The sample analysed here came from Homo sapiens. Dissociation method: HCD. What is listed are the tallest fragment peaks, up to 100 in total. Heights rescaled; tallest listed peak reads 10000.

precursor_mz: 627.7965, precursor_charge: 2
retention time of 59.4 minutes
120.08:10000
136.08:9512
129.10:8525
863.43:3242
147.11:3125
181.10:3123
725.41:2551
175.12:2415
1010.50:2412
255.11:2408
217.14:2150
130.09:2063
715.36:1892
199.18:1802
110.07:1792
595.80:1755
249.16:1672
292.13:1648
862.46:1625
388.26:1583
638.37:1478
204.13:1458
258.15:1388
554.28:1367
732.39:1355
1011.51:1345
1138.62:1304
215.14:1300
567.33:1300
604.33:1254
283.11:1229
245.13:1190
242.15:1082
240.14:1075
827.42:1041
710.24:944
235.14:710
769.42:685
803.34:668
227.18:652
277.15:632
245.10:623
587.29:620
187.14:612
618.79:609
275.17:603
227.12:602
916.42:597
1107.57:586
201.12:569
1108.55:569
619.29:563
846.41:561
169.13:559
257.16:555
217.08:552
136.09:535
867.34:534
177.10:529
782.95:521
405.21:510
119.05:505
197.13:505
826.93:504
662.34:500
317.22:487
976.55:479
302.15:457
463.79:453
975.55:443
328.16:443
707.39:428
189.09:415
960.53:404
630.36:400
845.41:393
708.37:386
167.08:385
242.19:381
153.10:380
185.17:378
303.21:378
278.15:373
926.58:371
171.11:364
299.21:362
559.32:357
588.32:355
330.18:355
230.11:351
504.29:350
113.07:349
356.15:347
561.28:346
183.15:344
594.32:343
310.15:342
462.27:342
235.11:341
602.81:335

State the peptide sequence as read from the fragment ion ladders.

The precursor ion at m/z 627.7965 carries charge 2+, so its neutral mass is 1253.578 Da.

Take water plus a proton (19.018) as the start and read the y series from the C-terminus:
y1 147.11: +128.09 = K
y2 275.17: +128.06 = Q
y3 388.26: +113.09 = L/I
y5 604.33: +216.07 = a gap (could be D + T, or E + S, in either order)
y6 732.39: +128.06 = Q
y7 863.43: +131.04 = M
y8 1010.50: +147.07 = F
From: last y ion; to: whole peptide (MH+); difference: 244.09 = a gap (could be D + E, or M(+15.99) + P, in either order)

b ladder, starting at 1.007 for a proton, read from the N-terminus:
b2 245.10: +244.09 = a gap (could be M(+15.99) + P, in either order)
b? 867.34: +622.24 = a stretch of undetermined residues
Step from the final b ion to the whole peptide (MH+ - H2O): 369.24 = a stretch of undetermined residues

Reading, N- to C-terminus: <244.09>FMQ<216.07>LQK (unresolved stretches are given as masses). Mass does not tell L from I, so L stands for either.

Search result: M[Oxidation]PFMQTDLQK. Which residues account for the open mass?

244.09: M[Oxidation]P, 244.088 by calculation
216.07: TD, 216.075 by calculation
Peptide mass: 1253.578 Da (calculated).

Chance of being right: 99%
Annotated peaks: 147.11 = y1, 275.17 = y2, 388.26 = y3, 604.33 = y5, 732.39 = y6, 863.43 = y7, 1010.50 = y8, 554.28 = y9²⁺, 245.10 = b2, 867.34 = b7, 129.10 = y1-H2O, 130.09 = y1-NH3, 257.16 = y2-H2O, 258.15 = y2-NH3, 715.36 = y6-NH3, 845.41 = y7-H2O, 846.41 = y7-NH3, 181.10 = b2-CH4SO, 328.16 = b3-CH4SO, 803.34 = b7-CH4SO, 916.42 = b8-CH4SO, 595.80 = prec-CH4SO²⁺, 618.79 = prec-H2O²⁺, 619.29 = prec-NH3²⁺, 120.08 = imm F